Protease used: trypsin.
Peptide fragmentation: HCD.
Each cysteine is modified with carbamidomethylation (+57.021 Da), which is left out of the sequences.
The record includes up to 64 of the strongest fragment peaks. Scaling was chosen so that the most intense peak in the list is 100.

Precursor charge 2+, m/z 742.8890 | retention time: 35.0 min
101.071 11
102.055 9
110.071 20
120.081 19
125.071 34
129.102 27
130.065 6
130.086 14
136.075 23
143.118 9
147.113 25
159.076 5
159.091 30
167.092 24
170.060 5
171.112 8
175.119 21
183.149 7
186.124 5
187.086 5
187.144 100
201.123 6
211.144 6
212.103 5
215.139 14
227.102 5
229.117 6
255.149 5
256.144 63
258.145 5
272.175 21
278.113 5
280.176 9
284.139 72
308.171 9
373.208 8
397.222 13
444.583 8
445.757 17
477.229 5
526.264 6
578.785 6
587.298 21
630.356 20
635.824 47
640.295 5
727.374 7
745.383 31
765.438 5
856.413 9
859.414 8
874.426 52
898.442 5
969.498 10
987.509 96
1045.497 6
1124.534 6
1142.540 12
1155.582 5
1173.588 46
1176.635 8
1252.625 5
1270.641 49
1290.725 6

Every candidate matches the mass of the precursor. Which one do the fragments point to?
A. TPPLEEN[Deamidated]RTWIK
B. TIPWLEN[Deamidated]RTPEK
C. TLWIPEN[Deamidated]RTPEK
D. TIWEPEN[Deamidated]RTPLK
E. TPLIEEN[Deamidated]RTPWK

Selected: B, TIPWLEN[Deamidated]RTPEK.

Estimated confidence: 99%
Fragment annotation: imm. E 102.055, y1-H2O 129.102, y1-NH3 130.086, y1 147.113, imm. W 159.091, internal-IP-CO 183.149, a2 187.144, internal-IP 211.144, b2 215.139, internal-PE 227.102, internal-PW-CO 256.144, y2-H2O 258.145, internal-PW 284.139, y3 373.208, internal-IPW 397.222, internal-PWLE 526.264, y9-NH3++ 578.785, y9++ 587.298, y5 630.356, y10++ 635.824, y6-H2O 727.374, y6 745.383, y7-H2O 856.413, y7 874.426, y8-H2O 969.498, y8 987.509, y9-H2O 1155.582, y9 1173.588, y10-H2O 1252.625, y10 1270.641